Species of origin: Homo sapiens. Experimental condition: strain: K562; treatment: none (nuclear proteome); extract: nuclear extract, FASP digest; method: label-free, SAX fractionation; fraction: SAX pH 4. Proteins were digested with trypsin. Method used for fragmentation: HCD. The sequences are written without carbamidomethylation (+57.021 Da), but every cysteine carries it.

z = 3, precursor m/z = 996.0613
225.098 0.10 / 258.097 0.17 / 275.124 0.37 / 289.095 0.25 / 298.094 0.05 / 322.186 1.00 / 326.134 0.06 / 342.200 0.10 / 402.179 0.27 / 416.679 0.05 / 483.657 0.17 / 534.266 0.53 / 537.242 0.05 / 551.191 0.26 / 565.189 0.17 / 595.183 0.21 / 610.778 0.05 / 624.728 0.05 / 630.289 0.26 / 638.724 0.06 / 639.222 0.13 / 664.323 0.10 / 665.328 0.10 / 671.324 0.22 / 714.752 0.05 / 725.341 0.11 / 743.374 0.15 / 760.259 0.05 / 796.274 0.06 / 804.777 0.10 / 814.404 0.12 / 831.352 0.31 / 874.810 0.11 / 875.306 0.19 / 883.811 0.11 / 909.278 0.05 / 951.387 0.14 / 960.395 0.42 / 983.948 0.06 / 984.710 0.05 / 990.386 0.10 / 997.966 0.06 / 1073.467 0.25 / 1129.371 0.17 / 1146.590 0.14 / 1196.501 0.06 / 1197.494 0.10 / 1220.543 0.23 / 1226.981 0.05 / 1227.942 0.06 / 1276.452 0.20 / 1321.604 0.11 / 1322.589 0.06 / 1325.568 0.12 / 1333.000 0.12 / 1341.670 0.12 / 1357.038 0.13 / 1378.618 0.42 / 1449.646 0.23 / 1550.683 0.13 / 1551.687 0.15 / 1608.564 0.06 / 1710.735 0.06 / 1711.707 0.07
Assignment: HHCCPGCGYFCTAGTFLECHPDFR
Probability: 99%
PTMs: only the fixed ones; Mass error: -1.4 ppm; Cleavages seen: 17 of 23; Organism: Homo sapiens; Precursor neutral mass: 2985.162 Da
Assignments:
225.098 0.10 (?) / 258.097 0.17 (?) / 275.124 0.37 (b2) / 289.095 0.25 (b4-H2O(2+)) / 298.094 0.05 (b4(2+)) / 322.186 1.00 (y2) / 326.134 0.06 (?) / 342.200 0.10 (?) / 402.179 0.27 (?) / 416.679 0.05 (?) / 483.657 0.17 (b8(2+)) / 534.266 0.53 (y4) / 537.242 0.05 (y8(2+)) / 551.191 0.26 (?) / 565.189 0.17 (b9(2+)) / 595.183 0.21 (b4) / 610.778 0.05 (y9(2+)) / 624.728 0.05 (?) / 630.289 0.26 (?) / 638.724 0.06 (b10(2+)) / 639.222 0.13 (?) / 664.323 0.10 (?) / 665.328 0.10 (?) / 671.324 0.22 (y5) / 714.752 0.05 (?) / 725.341 0.11 (y12(2+)) / 743.374 0.15 (?) / 760.259 0.05 (b12-H2O(2+)) / 796.274 0.06 (?) / 804.777 0.10 (b13(2+)) / 814.404 0.12 (?) / 831.352 0.31 (y6) / 874.810 0.11 (b15-H2O(2+)) / 875.306 0.19 (b15-H2O(2+) M+1) / 883.811 0.11 (b15(2+)) / 909.278 0.05 (b7) / 951.387 0.14 (?) / 960.395 0.42 (y7) / 983.948 0.06 (?) / 984.710 0.05 (?) / 990.386 0.10 (precursor-NH3(3+)) / 997.966 0.06 (?) / 1073.467 0.25 (y8) / 1129.371 0.17 (b9) / 1146.590 0.14 (?) / 1196.501 0.06 (y20(2+)) / 1197.494 0.10 (?) / 1220.543 0.23 (y9) / 1226.981 0.05 (b20(2+)) / 1227.942 0.06 (?) / 1276.452 0.20 (b10) / 1321.604 0.11 (y10) / 1322.589 0.06 (?) / 1325.568 0.12 (?) / 1333.000 0.12 (b22(2+)) / 1341.670 0.12 (?) / 1357.038 0.13 (?) / 1378.618 0.42 (y11) / 1449.646 0.23 (y12) / 1550.683 0.13 (y13) / 1551.687 0.15 (y13 M+1) / 1608.564 0.06 (b13) / 1710.735 0.06 (y14) / 1711.707 0.07 (?)